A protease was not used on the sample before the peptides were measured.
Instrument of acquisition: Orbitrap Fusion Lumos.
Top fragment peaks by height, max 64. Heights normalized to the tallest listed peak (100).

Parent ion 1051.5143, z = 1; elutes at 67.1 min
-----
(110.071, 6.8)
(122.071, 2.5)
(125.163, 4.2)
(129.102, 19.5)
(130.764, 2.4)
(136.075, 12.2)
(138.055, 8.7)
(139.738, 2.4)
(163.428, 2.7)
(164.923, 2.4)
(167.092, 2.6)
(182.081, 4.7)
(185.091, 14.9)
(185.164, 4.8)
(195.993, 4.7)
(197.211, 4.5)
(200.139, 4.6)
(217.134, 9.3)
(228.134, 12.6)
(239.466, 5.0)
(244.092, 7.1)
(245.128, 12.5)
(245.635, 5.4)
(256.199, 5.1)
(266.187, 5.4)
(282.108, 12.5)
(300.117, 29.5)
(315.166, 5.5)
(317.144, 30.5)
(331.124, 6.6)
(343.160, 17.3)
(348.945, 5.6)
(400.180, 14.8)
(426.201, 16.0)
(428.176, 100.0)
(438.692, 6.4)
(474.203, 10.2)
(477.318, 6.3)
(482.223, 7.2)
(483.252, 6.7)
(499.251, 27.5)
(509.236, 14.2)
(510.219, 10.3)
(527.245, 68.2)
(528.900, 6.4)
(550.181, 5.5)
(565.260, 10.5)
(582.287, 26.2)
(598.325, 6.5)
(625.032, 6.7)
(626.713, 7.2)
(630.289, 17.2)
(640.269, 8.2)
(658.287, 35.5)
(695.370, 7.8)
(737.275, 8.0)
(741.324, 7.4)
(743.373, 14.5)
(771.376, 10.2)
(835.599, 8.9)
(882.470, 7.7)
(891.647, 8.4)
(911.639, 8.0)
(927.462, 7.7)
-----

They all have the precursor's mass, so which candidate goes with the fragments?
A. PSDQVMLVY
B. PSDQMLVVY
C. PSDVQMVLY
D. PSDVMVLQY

Candidate A. b and y ions matched: 7 for A, 5 for B, 5 for C and 3 for D.

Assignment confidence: 99%
Fragment assignments:
* 136.075 = imm(Y)
* 182.081 = y1
* 185.091 = b2
* 300.117 = b3
* 331.124 = int(SDQ)
* 343.160 = int(DQV)
* 400.180 = a4
* 428.176 = b4
* 474.203 = int(DQVM)
* 499.251 = a5
* 509.236 = b5-H2O
* 510.219 = b5-NH3
* 527.245 = b5
* 630.289 = a6
* 640.269 = b6-H2O
* 658.287 = b6
* 743.373 = a7
* 771.376 = b7